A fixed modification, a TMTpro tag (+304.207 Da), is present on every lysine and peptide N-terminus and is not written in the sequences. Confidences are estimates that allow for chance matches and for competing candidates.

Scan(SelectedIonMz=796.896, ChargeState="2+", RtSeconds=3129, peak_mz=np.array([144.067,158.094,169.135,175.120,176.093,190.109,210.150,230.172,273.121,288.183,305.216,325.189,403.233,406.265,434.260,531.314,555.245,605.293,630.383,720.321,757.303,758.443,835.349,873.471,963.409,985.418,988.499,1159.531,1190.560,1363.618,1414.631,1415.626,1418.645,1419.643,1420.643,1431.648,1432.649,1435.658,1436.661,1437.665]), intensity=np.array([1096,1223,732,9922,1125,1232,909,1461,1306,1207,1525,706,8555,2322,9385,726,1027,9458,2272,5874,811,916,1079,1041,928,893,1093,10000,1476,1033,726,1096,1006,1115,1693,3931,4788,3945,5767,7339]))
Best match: EPVQDDSDLDR
Posterior probability: 99%
Mods: only the fixed ones
Chemical formula: C59[13C]7H106N16[15N]2O27
Theoretical neutral mass: 1591.7650 Da
Intensity explained: 63%
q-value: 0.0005
Protein: Cytoplasmic dynein 1 intermediate chain 1 (Dync1i1, O88485)
Position in protein: 44-54
Organism: Mus musculus
Observed mass: 1591.777 Da
Stretches of unproven order: S7-D8, L9-D10
Peak assignments:
  158.09 y(1)-NH3
  175.12 y(1)
  273.12 y(2)-NH3
  305.22 tag ion
  325.19 int PVQ
  403.23 y(3)
  406.27 a(1)
  434.26 b(1)
  531.31 b(2)
  555.25 int PVQDD
  605.29 y(5)
  630.38 b(3)
  720.32 y(6)
  758.44 b(4)
  835.35 y(7)
  873.47 b(5)
  963.41 y(8)
  988.50 b(6)
  1159.53 y(10)
  1190.56 b(8)

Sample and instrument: Source organism: Mus musculus. Experimental condition: run type: fraction series; material: hippocampus; fraction: 9. The enzyme used for digestion was trypsin. These are HCD spectra acquired on Orbitrap Exploris 480.